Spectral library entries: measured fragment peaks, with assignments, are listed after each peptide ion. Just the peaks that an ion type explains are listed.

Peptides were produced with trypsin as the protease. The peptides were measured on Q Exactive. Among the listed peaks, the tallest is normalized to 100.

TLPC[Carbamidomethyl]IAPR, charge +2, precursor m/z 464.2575
> 175.119		62 y1
> 187.144		65 a2
> 215.139		13 b2
> 230.095		11 PC[Carbamidomethyl]-CO internal
> 255.145		19 y2-NH3
> 258.090		32 PC[Carbamidomethyl] internal
> 272.171		10 y2
> 343.208		20 y3
> 456.293		49 y4
> 616.323		79 y5
> 713.377		100 y6
Confidence in the match: very strong

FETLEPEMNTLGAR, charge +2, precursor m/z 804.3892
> 175.119		3 y1
> 187.145		9 TL-CO internal
> 215.139		4 TL internal
> 243.133		3 LE internal
> 249.122		10 a2
> 277.118		13 b2
> 303.178		2 y3
> 360.157		6 b3-H2O
> 378.165		5 b3
> 762.399		7 y7
> 988.487		100 y9
> 1117.534		15 y10
Confidence in the match: very strong